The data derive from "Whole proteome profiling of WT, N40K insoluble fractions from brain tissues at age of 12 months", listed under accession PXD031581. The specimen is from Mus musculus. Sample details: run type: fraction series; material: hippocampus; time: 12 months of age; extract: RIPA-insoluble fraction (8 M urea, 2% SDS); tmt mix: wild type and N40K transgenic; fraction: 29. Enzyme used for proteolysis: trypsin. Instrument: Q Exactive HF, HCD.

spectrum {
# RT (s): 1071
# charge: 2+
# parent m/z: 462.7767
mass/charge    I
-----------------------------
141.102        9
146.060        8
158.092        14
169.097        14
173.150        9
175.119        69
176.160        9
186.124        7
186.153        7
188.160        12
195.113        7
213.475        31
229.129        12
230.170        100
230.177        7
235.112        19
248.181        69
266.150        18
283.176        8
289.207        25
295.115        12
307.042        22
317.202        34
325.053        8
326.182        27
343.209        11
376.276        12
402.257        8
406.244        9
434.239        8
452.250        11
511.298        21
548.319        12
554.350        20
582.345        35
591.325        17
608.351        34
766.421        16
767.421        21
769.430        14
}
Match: [TMT6plex]-SPPAPAR
Confidence in the match: 0.95
Explained intensity: 53% | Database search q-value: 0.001 | Measured neutral mass: 923.539 Da | Residues whose order the peaks leave open: P2-A4, P5-A6
Peaks accounted for: [(158.09, "y1-NH3"), (175.12, "y1"), (229.13, "y2-NH3"), (230.17, "cleaved tag"), (266.15, "internal-PPA"), (289.21, "a1"), (317.20, "b1"), (326.18, "y3-NH3"), (343.21, "y3"), (434.24, "internal-PPAPA"), (554.35, "a4"), (582.35, "b4"), (591.33, "y6-NH3"), (608.35, "y6")]